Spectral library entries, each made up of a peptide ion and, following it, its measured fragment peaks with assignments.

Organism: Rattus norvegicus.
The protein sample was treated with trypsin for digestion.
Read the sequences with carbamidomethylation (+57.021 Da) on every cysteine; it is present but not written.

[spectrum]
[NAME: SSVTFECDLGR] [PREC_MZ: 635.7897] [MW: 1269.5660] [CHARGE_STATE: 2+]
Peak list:
101.0712   60; 102.0551   145 (immonium E); 110.0713   36; 112.0870   79 (immonium R-NH3)
114.0661   74; 116.0705   45; 120.0807   380 (immonium F); 126.0547   35
128.1068   51; 129.0657   158; 129.1021   39; 130.0497   38
133.0426   88 (immonium C(cam)); 147.0760   348 (a2); 157.0604   203 (b2-H2O); 158.0919   122 (y1-NH3)
159.0911   64; 159.1125   149 (internal SV-CO); 173.1281   174 (internal VT-CO); 175.0709   463 (b2)
175.1185   361 (y1); 177.1018   60; 183.1125   119 (internal VT-H2O); 187.1077   76 (internal SV)
187.1437   52; 201.1229   275 (internal VT); 215.1133   69 (y2-NH3); 215.1384   37
221.1279   480 (internal TF-CO); 228.1333   81; 229.1176   41 (internal DL); 231.1120   76 (internal TF-H2O)
232.1398   258 (y2); 249.1226   280 (internal TF); 256.1284   535 (b3-H2O); 261.1146   65
270.1440   86 (internal SVT-H2O); 272.0685   36; 274.1392   98 (b3); 276.0642   130 (internal CD)
277.1176   141 (internal FE); 288.1548   75 (internal SVT); 328.1969   70 (y3-NH3); 339.1651   46
345.2235   925 (y3); 357.1756   171 (b4-H2O); 375.1860   127 (b4); 378.1654   53 (internal TFE)
387.0955   132 (internal ECD-H2O); 389.1472   60 (internal CDL); 405.1068   85 (internal ECD); 460.2500   176 (y4)
552.1755   58 (internal FECD); 603.2548   40 (y5-NH3); 620.2802   513 (y5); 731.3133   117 (y6-H2O)
749.3223   788 (y6); 896.3906   741 (y7); 953.4119   73; 979.4294   58 (y8-H2O)
980.4188   38 (y8-NH3); 997.4377   999 (y8); 1007.4186   40; 1096.5056   129 (y9)
ID confidence: 99%

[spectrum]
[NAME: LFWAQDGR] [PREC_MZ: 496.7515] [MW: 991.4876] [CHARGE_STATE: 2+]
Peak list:
101.0712   50 (immonium Q); 110.0715   48; 114.0663   88; 120.0807   999 (immonium F)
129.0520   115; 129.1021   48; 136.0755   96; 158.0918   72 (y1-NH3)
159.0914   500 (immonium W); 175.0863   106; 232.1400   475 (y2); 233.1643   478 (a2)
251.1247   114; 261.1589   95 (b2); 266.9270   92; 269.1358   214
284.9373   163; 321.0937   352; 360.9128   189; 378.9237   315
475.2259   107 (y4); 546.2623   408 (y5); 732.3407   541 (y6); 879.4049   120 (y7)
ID confidence: 99%

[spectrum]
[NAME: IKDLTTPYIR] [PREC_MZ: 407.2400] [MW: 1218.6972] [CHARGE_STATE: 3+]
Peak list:
110.0714   117; 112.0869   57 (immonium R-NH3); 114.0662   773; 115.0865   49
116.0706   106; 120.0806   93; 129.1020   565; 130.0498   60
130.0647   41; 130.0861   87; 133.0604   55; 136.0753   256 (immonium Y)
139.0863   70; 147.1122   55; 149.0230   102; 156.1129   66
158.0919   79 (y1-NH3); 167.1176   114; 169.1330   48; 175.1185   570 (y1)
177.0323   52; 178.0527   57; 185.0919   90; 185.1281   73
185.1644   102; 199.1801   167; 201.1229   220 (internal DL-CO); 226.1178   80
229.1175   84 (internal DL); 233.1277   297 (internal PY-CO); 240.1335   64; 244.1283   66 (internal KD)
249.1591   131; 249.6669   61; 254.1125   46; 261.1227   237 (internal PY)
261.1539   44; 263.1725   42; 271.1756   116 (y2-NH3); 272.1233   59
274.6624   414 (y4^2+); 288.2021   290 (y2); 312.1546   52; 327.1652   81
327.6937   44 (b6-H2O^2+); 328.1485   52; 343.2216   42; 355.1594   48
357.2124   127 (b3); 363.2088   46; 373.1706   64; 385.2070   47
413.2379   56 (internal LTTP); 423.2226   47; 434.2380   67 (y3-NH3); 440.2495   128
440.7291   41; 451.2650   661 (y3); 458.2592   81 (internal KDLT); 523.2854   53
531.2902   89 (y4-NH3); 548.3176   999 (y4); 600.4048   41; 605.3369   49
ID confidence: 95%